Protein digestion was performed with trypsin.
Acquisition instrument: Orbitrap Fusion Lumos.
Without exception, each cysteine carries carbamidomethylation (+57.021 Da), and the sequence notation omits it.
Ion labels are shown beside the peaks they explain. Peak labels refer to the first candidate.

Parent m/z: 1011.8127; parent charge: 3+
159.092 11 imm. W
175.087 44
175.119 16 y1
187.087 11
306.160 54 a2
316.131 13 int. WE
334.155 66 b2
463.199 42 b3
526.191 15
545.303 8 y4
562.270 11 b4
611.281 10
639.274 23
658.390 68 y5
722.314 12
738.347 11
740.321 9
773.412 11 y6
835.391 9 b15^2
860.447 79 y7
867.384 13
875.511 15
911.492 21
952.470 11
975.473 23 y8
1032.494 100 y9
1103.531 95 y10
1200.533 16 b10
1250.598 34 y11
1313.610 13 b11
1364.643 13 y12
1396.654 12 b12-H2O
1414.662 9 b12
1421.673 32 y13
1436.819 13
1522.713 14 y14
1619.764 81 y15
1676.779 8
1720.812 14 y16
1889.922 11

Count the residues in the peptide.
The peptide has 27 residues.

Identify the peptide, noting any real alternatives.
FWEVISDEHGITPTGNFAGDSDLQLER, probability 99%

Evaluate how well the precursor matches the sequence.
The deviation from the calculated m/z of 1011.8123 is +0.4 ppm.

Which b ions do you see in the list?
b2, b3, b4, b10, b11, b12 and b15.

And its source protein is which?
Tubulin beta chain (g.23169, A0A1B6GRA5, Cuerna arida), residues 20 to 46; number of other genes with the same peptide: 1.

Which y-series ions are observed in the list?
y1, y4, y5, y6, y7, y8, y9, y10, y11, y12, y13, y14, y15 and y16.